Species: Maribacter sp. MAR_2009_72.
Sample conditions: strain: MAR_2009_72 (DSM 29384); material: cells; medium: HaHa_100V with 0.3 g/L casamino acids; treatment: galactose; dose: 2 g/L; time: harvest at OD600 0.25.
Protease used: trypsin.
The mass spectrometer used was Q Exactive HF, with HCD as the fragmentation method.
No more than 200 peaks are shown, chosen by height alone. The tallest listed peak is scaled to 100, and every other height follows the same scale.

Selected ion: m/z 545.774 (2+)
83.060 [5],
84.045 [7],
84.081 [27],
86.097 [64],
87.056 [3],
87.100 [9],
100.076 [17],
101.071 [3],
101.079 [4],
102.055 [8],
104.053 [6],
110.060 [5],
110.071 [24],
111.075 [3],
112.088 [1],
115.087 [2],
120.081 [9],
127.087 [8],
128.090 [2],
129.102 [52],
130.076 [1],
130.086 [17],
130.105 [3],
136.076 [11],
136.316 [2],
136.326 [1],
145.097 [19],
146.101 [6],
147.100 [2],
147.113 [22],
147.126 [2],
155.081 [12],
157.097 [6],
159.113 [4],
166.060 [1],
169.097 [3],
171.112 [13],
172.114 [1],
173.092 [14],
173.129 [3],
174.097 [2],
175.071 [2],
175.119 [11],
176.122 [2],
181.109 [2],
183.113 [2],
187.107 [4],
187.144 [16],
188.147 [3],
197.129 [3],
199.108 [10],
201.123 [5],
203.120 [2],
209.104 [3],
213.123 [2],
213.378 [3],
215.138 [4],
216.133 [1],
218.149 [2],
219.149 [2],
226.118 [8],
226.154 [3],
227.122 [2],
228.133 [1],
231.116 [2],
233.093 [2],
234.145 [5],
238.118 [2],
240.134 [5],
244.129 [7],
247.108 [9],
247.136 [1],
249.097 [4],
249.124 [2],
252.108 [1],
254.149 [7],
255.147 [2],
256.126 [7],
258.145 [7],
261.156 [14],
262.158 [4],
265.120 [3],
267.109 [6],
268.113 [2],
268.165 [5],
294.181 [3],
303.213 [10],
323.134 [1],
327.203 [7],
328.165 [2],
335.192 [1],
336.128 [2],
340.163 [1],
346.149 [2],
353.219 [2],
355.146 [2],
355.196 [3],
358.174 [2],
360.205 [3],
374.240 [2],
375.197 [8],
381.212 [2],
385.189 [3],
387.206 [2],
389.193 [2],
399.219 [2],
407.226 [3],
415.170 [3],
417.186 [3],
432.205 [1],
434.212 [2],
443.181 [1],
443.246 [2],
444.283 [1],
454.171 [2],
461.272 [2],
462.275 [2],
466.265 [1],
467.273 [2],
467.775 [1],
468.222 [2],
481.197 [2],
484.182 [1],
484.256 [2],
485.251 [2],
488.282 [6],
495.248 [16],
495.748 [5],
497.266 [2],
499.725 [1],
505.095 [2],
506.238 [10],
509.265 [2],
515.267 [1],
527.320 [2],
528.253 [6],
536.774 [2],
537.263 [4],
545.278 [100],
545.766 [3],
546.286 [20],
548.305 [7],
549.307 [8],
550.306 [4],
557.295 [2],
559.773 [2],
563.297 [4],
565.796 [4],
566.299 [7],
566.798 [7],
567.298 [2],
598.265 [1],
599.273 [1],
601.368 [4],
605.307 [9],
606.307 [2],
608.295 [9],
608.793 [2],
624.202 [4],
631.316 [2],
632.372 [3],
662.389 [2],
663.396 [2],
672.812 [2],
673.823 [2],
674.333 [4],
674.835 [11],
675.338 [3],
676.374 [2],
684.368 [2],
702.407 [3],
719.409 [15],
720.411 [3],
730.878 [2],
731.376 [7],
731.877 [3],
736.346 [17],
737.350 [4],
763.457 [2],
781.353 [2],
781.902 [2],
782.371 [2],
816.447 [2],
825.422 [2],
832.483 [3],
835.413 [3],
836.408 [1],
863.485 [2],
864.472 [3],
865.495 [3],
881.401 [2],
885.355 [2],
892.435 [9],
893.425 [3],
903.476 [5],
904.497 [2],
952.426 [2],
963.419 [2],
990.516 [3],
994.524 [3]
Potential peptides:
* TPGVMVMNNK | confident
Elemental formula: C45H79N13O14S2 | Matched intensity: 28% | Cleavages seen: 9 of 9 | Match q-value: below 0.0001 | Order taken from the database: none
Ion assignments:
mz,ion
84.08,imm K-NH3
87.06,imm N
104.05,imm M
129.10,y1-H2O
130.09,y1-NH3
130.11,y1-H2O M+1
147.11,y1
171.11,a2
172.11,a2 M+1
199.11,b2
228.13,a3
238.12,b3-H2O
244.13,y2-NH3
254.15,int PGV
256.13,b3
261.16,y2
262.16,y2 M+1
327.20,a4
355.20,b4
358.17,y3-NH3
375.20,y3
385.19,int PGVM
387.21,int GVMV
468.22,b5-H2O
484.26,int PGVMV
495.25,y9++
495.75,y9++ M+1
506.24,y4
537.26,p-NH3++
605.31,y5
606.31,y5 M+1
736.35,y6
737.35,y6 M+1
835.41,y7
892.44,y8
Probable co-eluting peptide: ATISEHETTISSLNK [z=3] - b2 173.09, y3 374.24, y4 461.27, y5 548.31, y8 863.49